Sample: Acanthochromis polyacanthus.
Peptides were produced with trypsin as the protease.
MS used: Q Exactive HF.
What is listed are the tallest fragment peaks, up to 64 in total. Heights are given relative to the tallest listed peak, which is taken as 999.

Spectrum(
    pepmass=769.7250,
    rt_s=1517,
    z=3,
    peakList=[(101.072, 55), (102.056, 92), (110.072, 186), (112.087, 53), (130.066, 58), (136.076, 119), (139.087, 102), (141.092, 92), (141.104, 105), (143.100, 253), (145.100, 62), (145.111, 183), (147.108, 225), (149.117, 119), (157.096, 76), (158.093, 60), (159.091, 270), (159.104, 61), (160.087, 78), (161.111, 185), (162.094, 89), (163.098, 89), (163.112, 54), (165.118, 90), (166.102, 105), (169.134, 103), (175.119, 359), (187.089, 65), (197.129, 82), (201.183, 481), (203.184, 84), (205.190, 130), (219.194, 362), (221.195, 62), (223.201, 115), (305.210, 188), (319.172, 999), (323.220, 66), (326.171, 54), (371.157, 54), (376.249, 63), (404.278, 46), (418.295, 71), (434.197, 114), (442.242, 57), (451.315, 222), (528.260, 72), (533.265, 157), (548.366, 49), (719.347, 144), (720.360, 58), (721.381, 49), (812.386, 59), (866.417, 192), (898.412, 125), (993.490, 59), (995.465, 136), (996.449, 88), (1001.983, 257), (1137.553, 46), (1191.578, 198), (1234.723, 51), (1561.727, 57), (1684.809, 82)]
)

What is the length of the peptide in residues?
The peptide has 18 residues.

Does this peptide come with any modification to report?
Modified: yes (an iTRAQ 8-plex tag on the N-terminus).

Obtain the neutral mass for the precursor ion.
Taking the proton mass 1.00728 off the m/z and then multiplying by 3 gives 2306.153 Da.

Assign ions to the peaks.
y1 +R	175.119
y3 +GS	319.172
y3 2+	160.087
y4 +D	434.197
y5 +V	533.265
y6 +W	719.347
y7 +F	866.417
y8 +E	995.465
y10 +PV	1191.578
y14	1561.727
b11 2+	721.381
y1-NH3	158.093
internal EPV	326.171
internal PGSE	371.157
internal TSRP	442.242
E immonium	102.056
R-NH3 immonium	112.087
W immonium	159.091
intact tag	305.210

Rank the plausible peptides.
(itraq8)-PTSRPGSEPVEFWVDGSR - high, 99%

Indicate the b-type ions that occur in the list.
b11.

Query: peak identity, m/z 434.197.
m/z 434.197 is assigned as y4, that is, the last 4 residues (DGSR), charge 1+.

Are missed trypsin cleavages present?
No missed sites.

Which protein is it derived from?
Calcium/calmodulin-dependent protein kinase type IV (A0A3Q1GEX5), residues 2 to 19.